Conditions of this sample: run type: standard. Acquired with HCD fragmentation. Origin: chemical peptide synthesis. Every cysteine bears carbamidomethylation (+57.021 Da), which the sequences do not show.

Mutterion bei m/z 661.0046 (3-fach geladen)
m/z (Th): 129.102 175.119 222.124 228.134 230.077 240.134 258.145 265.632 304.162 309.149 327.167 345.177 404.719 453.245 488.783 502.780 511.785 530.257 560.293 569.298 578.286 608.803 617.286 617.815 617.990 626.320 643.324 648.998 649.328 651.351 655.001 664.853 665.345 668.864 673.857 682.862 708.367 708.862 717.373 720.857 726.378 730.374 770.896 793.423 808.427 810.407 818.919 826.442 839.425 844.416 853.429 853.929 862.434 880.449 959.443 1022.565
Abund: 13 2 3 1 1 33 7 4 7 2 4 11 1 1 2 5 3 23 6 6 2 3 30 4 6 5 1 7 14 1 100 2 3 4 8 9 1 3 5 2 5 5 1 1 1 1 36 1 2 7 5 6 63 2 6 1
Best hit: EKSPVREPVDNLSPEER - near certain, 99%
Mods: none; Elemental formula: C83H137N25O31; Mass error: +0.4 ppm; Matched intensity: 87%; Backbone bonds with an ion: 12 of 16; Neutral mass: 1979.992 Da; Order not shown by the fragments: P4-V5, R6-E7, P8-V9, P14-E15
Fragment ions:
175.119  y1+
228.134  int(NL)
230.077  int(DN)
240.134  b2-H2O+
258.145  b2+
265.632  y4++
304.162  y2+
309.149  y5++
327.167  b3-H2O+
345.177  b3+
404.719  b7-H2O++
453.245  b8-H2O++
502.780  b9-H2O++
511.785  b9++
530.257  y4+
560.293  b10-H2O++
569.298  b10++
578.286  y10++
617.286  y5+
617.990  y16+++
626.320  b11++
655.001  prec-H2O+++
673.857  b12-H2O++
682.862  b12++
717.373  b13-H2O++
720.857  y12++
726.378  b13++
730.374  y6+
808.427  b7-H2O+
810.407  y14-NH3++
818.919  y14++
826.442  b7+
839.425  b15++
844.416  y7+
853.429  y15-H2O++
853.929  y15-NH3++
862.434  y15++
959.443  y8+
1022.565  b9+